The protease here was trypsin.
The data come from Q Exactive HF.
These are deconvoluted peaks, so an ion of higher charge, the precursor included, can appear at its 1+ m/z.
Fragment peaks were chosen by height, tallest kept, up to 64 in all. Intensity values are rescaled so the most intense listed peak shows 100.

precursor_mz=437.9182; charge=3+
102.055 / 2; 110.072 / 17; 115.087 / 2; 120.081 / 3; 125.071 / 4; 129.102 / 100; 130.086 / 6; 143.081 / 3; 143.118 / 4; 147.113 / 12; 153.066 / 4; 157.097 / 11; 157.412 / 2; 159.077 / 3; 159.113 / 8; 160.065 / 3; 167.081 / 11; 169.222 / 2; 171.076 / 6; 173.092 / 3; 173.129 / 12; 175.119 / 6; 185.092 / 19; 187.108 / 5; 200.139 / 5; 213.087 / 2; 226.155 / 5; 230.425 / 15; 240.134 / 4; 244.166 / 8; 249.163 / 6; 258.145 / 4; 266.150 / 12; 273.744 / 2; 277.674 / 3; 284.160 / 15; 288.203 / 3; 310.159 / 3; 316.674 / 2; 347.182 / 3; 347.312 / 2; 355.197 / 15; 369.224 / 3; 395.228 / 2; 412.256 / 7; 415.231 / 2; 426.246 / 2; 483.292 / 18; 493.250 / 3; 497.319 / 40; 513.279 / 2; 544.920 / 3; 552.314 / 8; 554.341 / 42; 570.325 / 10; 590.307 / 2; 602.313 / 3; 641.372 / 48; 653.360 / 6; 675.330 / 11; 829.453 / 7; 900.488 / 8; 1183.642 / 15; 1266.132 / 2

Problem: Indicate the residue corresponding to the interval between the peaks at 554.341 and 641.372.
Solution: Gap of 87.031 observed, consistent with residue mass 87.032 for serine (S).

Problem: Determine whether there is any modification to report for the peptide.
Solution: No, none.

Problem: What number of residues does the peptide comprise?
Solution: The peptide is 13 residues long.

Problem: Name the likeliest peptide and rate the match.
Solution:
#1 KPSVASTSGPRPK, high

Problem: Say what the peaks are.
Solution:
mz,ion
129.102,y1-H2O
641.372,y6
554.341,y5
497.319,y4
185.092,internal PS
483.292,b5
355.197,internal PSVA
284.160,internal PSV
1183.642,y12
266.150,internal PSV-H2O
147.113,y1
167.081,internal PS-H2O
157.097,b3++
570.325,b6
552.314,b6-H2O
244.166,y2
900.488,y9
159.113,internal SV-CO
412.256,b4
829.453,y8
130.086,y1-NH3
653.360,b7-H2O
249.163,y4++
226.155,b2
187.108,internal SV
240.134,internal SVA-H2O
258.145,internal SVA
159.077,internal AS
277.674,y5++
415.231,y8++
395.228,b4-NH3

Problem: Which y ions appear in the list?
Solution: y1, y2, y4, y5, y6, y8, y9 and y12.

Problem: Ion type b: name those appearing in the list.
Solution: b2, b3, b4, b5 and b6.